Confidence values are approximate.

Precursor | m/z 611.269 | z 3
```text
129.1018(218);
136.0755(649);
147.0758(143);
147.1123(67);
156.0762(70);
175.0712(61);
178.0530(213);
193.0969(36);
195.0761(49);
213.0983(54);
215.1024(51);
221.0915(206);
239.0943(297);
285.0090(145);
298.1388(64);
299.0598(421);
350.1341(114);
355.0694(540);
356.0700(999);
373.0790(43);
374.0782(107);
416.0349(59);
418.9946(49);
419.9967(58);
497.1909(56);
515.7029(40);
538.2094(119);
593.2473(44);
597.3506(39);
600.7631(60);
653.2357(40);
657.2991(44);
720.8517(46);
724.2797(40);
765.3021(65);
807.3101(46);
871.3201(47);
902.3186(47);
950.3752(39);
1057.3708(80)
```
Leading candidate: SSSQELGLKDQEDSDGH
How sure: 90%
Formula: C72H114N22O34; Theoretical neutral mass: 1830.7868 Da; Cleavages seen: 7 of 16; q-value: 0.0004; Protein match: SPARC-like protein 1 (SPARCL1, Q14515); Neutral mass: 1830.785 Da; Peptide ends: one end was not made by the enzyme; Residues whose order the peaks leave open: S3-E5, G7-L8, D10-D15
Interpreted peaks:
```text
129.1018(218) none;
136.0755(649) none;
147.0758(143) a2;
147.1123(67) none;
156.0762(70) y1;
175.0712(61) b2;
178.0530(213) none;
193.0969(36) none;
195.0761(49) none;
213.0983(54) y2;
215.1024(51) none;
221.0915(206) none;
239.0943(297) none;
285.0090(145) none;
298.1388(64) none;
299.0598(421) none;
350.1341(114) none;
355.0694(540) none;
356.0700(999) none;
373.0790(43) none;
374.0782(107) none;
416.0349(59) none;
418.9946(49) none;
419.9967(58) none;
497.1909(56) none;
515.7029(40) y9 2+;
538.2094(119) none;
593.2473(44) none;
597.3506(39) none;
600.7631(60) y11 2+;
653.2357(40) none;
657.2991(44) y12 2+;
720.8517(46) none;
724.2797(40) none;
765.3021(65) none;
807.3101(46) none;
871.3201(47) none;
902.3186(47) y8;
950.3752(39) none;
1057.3708(80) none
```

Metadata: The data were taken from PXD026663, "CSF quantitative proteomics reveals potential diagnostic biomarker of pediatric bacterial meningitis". The sample derives from Homo sapiens. CSF 50 ul, RapigestSF denaturation, DTT reduction, IAM alkylation, overnight trypsin digestion, desalting; nanoLC (EASY-nLC 1000) Q Exactive Plus, 120 min gradient, DDA HCD. Sample conditions: material: cerebrospinal fluid. The protease used was trypsin. These are deconvoluted peaks, so an ion of higher charge, the precursor included, can appear at its 1+ m/z.